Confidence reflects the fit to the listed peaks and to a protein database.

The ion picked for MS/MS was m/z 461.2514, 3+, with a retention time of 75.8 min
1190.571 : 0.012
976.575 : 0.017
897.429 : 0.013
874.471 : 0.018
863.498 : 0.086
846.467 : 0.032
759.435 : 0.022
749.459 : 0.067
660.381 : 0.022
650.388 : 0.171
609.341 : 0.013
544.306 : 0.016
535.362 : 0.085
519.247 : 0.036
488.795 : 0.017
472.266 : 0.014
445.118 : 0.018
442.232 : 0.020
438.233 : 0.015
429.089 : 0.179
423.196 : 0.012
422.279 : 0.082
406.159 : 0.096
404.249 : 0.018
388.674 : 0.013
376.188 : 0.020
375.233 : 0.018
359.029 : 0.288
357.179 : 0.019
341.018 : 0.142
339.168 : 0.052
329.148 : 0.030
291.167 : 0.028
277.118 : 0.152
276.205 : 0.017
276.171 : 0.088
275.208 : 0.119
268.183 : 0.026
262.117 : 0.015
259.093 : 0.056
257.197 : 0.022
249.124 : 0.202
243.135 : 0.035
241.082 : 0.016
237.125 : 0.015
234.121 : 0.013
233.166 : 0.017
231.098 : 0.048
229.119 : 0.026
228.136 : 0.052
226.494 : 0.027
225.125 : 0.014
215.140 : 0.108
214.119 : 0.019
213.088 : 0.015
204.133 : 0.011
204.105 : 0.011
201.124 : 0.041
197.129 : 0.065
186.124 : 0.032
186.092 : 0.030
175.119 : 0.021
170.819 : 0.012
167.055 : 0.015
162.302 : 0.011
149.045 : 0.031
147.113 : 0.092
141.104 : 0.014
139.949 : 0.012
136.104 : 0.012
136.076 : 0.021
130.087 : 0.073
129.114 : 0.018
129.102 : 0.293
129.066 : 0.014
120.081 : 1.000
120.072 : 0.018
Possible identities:
1) FEELNVDLFKK | 0.99
Formula: C65H100N14O19; Calculated mass: 1380.7289 Da; Intensity explained: 73%; Backbone bonds with an ion: 9 of 10; Stretches of unproven order: F1-E2
Labelled peaks:
imm(F)	120.081
y1-H2O	129.102
y1-NH3	130.087
y1	147.113
int NV-CO	186.124
int DL-CO	201.124
int NV	214.119
int EL-CO	215.140
int EL-H2O	225.125
int LN	228.136
int DL	229.119
int EE-CO	231.098
int EE-H2O	241.082
int EL	243.135
a2	249.124
y2-H2O	257.197
int EE	259.093
y4(2+)	268.183
y2	275.208
int FK	276.171
b2	277.118
int NVD	329.148
int ELN-H2O	339.168
int ELN	357.179
y6(2+)	375.233
int DLF	376.188
b3	406.159
y3	422.279
int LNVD	442.232
y8(2+)	488.795
b4	519.247
y4	535.362
y9-H2O(2+)	544.306
y5	650.388
y6	749.459
y7-NH3	846.467
y7	863.498
y8	976.575

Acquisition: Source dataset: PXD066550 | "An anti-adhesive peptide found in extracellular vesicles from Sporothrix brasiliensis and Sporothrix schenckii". organism=Sporothrix sp. Enzymatic digestion was performed using trypsin. Which instrument and fragmentation? Orbitrap Exploris 480 and HCD.